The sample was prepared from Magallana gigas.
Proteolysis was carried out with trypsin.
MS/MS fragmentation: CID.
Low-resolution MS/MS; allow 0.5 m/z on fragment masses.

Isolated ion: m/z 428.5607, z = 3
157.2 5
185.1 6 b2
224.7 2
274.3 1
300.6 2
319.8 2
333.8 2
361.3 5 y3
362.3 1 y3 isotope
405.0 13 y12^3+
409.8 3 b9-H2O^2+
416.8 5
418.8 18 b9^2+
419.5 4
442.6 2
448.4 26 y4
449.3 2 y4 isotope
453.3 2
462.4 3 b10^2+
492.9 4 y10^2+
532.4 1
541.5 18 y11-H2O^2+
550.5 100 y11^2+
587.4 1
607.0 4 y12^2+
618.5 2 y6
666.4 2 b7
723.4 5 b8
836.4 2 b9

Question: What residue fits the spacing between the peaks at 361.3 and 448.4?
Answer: Difference 87.1, in line with serine (S) (residue mass 87.0).

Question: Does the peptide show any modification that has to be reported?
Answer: Modifications to report: none.

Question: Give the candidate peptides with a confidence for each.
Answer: ALDTHGAGLSSVR
Estimated confidence: 0.99

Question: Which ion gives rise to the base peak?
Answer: At m/z 550.5: y11^2+, corresponding to the last 11 residues (DTHGAGLSSVR), charge 2+.

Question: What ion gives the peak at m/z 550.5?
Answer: m/z 550.5 is identified as y11^2+, representing the last 11 residues (DTHGAGLSSVR), charge 2+.

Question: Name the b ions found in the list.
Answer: b2, b7, b8, b9 and b10.